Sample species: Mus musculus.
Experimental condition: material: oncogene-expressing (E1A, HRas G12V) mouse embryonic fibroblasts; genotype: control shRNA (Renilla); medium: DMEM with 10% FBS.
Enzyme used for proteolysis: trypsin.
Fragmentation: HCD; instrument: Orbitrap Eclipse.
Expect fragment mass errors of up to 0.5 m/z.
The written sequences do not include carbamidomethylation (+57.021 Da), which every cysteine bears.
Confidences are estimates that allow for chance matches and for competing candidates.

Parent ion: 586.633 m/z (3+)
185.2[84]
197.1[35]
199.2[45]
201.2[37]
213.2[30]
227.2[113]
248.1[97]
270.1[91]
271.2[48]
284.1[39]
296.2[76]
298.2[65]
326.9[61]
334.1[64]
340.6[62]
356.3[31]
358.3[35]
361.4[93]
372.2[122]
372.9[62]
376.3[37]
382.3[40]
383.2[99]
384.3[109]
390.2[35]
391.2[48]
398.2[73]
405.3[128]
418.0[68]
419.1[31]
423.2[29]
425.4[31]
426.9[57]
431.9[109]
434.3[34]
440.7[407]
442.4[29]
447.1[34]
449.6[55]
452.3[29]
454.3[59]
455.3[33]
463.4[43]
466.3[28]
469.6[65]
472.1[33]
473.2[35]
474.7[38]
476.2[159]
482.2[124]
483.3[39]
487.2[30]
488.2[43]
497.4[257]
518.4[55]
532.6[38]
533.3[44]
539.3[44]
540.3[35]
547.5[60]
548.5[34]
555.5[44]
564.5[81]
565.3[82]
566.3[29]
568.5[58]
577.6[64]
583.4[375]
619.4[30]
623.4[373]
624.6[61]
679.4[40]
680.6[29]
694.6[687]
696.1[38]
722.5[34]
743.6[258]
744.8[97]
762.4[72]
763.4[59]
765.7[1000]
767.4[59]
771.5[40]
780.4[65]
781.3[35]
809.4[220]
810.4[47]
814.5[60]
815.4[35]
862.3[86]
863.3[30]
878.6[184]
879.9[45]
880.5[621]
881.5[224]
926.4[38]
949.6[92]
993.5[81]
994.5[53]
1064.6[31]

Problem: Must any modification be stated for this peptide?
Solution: None to report.

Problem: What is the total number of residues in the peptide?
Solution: A total of 16 residues.

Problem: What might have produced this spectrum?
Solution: {"SAHWTPEALAAFDLTK": "almost certain, 99%"}

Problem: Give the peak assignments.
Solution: y2 at 248.1 | y3 at 361.4 | y4 at 476.2 | y5 at 623.4 | y6 at 694.6 | y7 at 765.7 | y7++ at 383.2 | y8 at 878.6 | y9 at 949.6 | b3 at 296.2 | b4 at 482.2 | b5 at 583.4 | b7 at 809.4 | b7++ at 405.3 | b8 at 880.5 | b8++ at 440.7 | b9 at 993.5 | b9++ at 497.4 | b10 at 1064.6 | b5-H2O at 565.3 | b4 isotope at 483.3 | b5-H2O isotope at 566.3 | y5 isotope at 624.6 | b7 isotope at 810.4 | b8 isotope at 881.5 | b9 isotope at 994.5